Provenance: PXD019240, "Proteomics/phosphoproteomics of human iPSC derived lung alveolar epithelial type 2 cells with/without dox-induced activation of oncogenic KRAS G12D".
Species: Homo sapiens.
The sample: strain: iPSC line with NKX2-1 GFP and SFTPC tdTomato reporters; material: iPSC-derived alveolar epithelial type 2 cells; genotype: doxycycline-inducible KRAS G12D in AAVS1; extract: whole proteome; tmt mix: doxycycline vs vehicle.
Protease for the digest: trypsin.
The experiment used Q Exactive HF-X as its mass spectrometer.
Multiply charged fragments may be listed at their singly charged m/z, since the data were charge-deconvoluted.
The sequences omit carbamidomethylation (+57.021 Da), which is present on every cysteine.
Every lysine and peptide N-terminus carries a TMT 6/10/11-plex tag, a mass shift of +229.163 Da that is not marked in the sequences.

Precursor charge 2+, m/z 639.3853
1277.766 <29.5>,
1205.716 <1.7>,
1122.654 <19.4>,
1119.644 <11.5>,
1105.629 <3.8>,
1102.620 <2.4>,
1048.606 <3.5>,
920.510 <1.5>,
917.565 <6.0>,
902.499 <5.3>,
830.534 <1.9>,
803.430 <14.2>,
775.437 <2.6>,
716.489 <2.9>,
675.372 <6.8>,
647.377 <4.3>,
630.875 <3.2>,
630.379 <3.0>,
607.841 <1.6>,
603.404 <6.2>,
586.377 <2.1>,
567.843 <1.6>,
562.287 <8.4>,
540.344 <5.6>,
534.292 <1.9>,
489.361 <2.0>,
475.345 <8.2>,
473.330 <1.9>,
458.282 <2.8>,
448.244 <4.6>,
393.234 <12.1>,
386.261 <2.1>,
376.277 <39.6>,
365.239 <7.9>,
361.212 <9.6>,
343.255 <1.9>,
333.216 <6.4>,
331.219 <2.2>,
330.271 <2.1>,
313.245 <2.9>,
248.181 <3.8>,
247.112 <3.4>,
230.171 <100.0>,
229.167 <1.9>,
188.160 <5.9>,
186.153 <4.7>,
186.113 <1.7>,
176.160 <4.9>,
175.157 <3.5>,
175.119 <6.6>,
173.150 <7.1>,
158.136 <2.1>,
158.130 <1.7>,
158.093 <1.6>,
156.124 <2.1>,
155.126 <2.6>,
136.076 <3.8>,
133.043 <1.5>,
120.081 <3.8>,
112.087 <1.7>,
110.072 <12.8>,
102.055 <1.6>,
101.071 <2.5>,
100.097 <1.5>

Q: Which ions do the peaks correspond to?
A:
376.277: y1
475.345: y2
603.404: y3
716.489: y4
830.534: y5
917.565: y6
361.212: b1
448.244: b2
562.287: b3
675.372: b4
803.430: b5
902.499: b6
586.377: y3-NH3
333.216: a1
534.292: a3
647.377: a4
775.437: a5
630.379: precursor-H2O 2+
630.875: precursor-NH3 2+
1277.766: precursor
101.071: immonium Q
230.171: tag ion

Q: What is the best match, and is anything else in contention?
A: MSNLQVK
Conf.: 0.99

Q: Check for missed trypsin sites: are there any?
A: Count: 0.